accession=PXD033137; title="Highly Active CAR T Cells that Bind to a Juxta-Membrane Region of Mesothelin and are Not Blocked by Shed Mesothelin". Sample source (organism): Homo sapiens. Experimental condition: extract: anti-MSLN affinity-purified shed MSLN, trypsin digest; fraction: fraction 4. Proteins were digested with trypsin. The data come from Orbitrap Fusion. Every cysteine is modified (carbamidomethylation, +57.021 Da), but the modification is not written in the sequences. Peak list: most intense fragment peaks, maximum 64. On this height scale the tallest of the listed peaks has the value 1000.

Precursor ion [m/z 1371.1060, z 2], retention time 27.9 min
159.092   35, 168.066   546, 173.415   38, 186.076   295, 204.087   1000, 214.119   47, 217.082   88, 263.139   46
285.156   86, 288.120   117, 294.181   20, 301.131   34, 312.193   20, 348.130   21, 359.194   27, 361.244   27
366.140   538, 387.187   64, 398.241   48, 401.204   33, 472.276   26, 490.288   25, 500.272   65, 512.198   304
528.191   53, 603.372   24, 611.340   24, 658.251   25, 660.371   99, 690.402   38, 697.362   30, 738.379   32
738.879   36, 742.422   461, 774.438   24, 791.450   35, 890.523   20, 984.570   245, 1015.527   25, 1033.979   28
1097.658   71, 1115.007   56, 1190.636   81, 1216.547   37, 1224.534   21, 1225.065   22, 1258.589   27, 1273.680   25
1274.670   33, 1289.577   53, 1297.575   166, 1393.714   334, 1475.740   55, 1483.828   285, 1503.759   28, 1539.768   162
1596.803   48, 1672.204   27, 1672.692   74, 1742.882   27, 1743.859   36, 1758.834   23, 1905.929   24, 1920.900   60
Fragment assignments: 204.09 (ox HexNAc) | 168.07 (ox HexNAc-2H2O) | 366.14 (ox HexHexNAc) | 1393.71 (Y1+) | 512.20 (ox HexHexNAcFuc) | 186.08 (ox HexNAc-H2O) | 1539.77 (Y1+Fuc+) | 1190.64 (Y0+) | 1920.90 (Y4+) | 528.19 (ox Hex2HexNAc) | 1596.80 (Y2+) | 214.12 (int(NV)) | 690.40 (y6+) | 159.09 (imm(W)) | 791.45 (y7+) | 301.13 (b2+) | 697.36 (Y1++) | 1742.88 (Y2+Fuc+) | 361.24 (y3+) | 472.28 (y4-H2O+) | 490.29 (y4+) | 603.37 (y5+) | 774.44 (y7-NH3+) | 1758.83 (Y3+) | 890.52 (y8+)
Candidates:
1) WNVTSLETLK carrying about 1550 Da of N-glycan of unsettled composition, taking the precursor as the M+1 isotope peak, 90%
Neutral mass: 2740.197 Da